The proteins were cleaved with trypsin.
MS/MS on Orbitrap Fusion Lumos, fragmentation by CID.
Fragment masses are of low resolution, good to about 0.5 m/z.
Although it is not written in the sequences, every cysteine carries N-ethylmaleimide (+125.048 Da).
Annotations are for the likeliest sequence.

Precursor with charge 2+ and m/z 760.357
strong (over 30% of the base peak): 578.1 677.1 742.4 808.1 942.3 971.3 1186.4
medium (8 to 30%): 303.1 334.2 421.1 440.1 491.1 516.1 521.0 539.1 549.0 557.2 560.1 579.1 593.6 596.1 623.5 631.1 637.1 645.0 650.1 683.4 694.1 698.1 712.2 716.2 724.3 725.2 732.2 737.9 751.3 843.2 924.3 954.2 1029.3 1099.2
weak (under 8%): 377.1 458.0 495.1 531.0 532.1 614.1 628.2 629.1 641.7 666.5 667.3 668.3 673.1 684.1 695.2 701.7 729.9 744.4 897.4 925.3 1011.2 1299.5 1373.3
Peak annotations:
377.1 y3
491.1 y4
578.1 y5
677.1 y6
808.1 y7
971.3 y8
1099.2 y9
1186.4 y10
593.6 y10 2+
1299.5 y11
650.1 y11 2+
732.2 y12 2+
334.2 b3
421.1 b4
549.0 b5
712.2 b6
843.2 b7
942.3 b8
1029.3 b9
1373.3 b12
560.1 y5-H2O
954.2 y8-NH3
531.0 b5-H2O
694.1 b6-H2O
924.3 b8-H2O
751.3 parent-H2O 2+
579.1 y5 13C
Likeliest peptide: GYLSQYMVSNTEK
Confidence: high
Modifications: none | Formula: C66H102N16O23S | Calculated monoisotopic mass: 1518.7024 Da | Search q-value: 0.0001